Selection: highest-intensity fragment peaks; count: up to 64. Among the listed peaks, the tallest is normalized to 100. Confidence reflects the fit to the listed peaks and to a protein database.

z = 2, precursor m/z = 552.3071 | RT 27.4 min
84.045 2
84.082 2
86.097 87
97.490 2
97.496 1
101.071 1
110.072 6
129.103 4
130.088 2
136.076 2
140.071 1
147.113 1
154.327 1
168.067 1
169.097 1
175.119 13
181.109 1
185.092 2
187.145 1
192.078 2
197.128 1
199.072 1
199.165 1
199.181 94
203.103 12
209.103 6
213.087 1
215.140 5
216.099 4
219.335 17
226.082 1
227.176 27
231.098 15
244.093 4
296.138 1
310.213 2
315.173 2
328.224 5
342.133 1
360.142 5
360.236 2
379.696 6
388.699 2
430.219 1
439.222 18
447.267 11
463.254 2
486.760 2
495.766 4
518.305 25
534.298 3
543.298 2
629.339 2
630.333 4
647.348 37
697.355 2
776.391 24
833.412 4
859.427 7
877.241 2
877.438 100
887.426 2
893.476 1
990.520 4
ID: LITEEASK(cam)R - 90%
Modifications: carbamidomethylation on K8; Formula: C46H82N14O17; Precursor error: +1.3 ppm; Bond coverage: 8 of 8; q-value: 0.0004; Organism: Drosophila melanogaster; Residues whose order the peaks leave open: none
Assigned peaks: {"175.119": "y(1)", "360.236": "y(2)", "447.267": "y(3)", "518.305": "y(4)", "647.348": "y(5)", "776.391": "y(6)", "388.699": "y(6)(2+)", "877.438": "y(7)", "439.222": "y(7)(2+)", "990.520": "y(8)", "495.766": "y(8)(2+)", "227.176": "b(2)", "328.224": "b(3)", "629.339": "y(5)-H2O", "315.173": "y(5)-H2O(2+)", "379.696": "y(6)-H2O(2+)", "859.427": "y(7)-H2O", "430.219": "y(7)-H2O(2+)", "486.760": "y(8)-H2O(2+)", "310.213": "b(3)-H2O", "199.181": "a(2)", "543.298": "parent-H2O(2+)", "187.145": "IT-CO internal", "197.128": "IT-H2O internal", "203.103": "TE-CO internal", "213.087": "TE-H2O internal", "215.140": "IT internal", "231.098": "TE internal", "342.133": "TEE-H2O internal", "360.142": "TEE internal", "84.045": "imm. E-H2O", "86.097": "imm. L/I"}

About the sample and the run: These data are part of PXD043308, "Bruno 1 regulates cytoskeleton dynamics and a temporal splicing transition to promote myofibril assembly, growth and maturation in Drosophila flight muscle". Source organism: Drosophila melanogaster. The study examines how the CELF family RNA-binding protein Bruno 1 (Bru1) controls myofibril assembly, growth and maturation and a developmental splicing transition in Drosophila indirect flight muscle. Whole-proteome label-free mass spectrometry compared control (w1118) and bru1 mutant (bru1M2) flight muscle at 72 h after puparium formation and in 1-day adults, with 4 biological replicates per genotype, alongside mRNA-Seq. Recorded for this sample: material: flight muscle. The digesting enzyme was trypsin. Instrument: Q Exactive HF; fragmentation: HCD.